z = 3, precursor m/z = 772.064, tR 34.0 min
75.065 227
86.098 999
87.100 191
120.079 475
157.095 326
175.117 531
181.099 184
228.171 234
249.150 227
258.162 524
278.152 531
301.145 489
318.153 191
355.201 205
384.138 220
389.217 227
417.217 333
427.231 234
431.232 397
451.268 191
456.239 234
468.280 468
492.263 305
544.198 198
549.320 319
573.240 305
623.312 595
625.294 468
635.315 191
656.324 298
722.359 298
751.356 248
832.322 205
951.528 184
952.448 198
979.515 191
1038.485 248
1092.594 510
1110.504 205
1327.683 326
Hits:
#1 LSGGFYPISGILANDSVMLTMK (0.90)
Theoretical neutral mass: 2313.1749 Da
Bonds covered: 8 of 21
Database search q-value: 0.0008
Protein: Ornithine aminotransferase, mitochondrial (410582, A0A7M7IW91)
Protein positions: 344-365
Peptide ends: one end was not made by the enzyme
Peaks accounted for:
- 86.098: immonium L/I
- 623.312: y5
- 278.152: y2
- 1092.594: b11
- 120.079: immonium F
- 468.280: int. PISGI
- 625.294: b6
- 431.232: int. SVML
- 492.263: y4
- 722.359: b7
- 1038.485: y9
- 355.201: int. PISG
- 87.100: immonium L/I isotope
- 979.515: b10
- 181.099: y3-H2O²⁺

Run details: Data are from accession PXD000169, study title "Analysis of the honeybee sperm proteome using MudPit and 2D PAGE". Source organism: Apis mellifera. The sample: material: sperm; time: adult male, 2-3 weeks after emergence; method: MudPIT, strong cation exchange then C18, Agilent QTOF. The digesting enzyme was trypsin.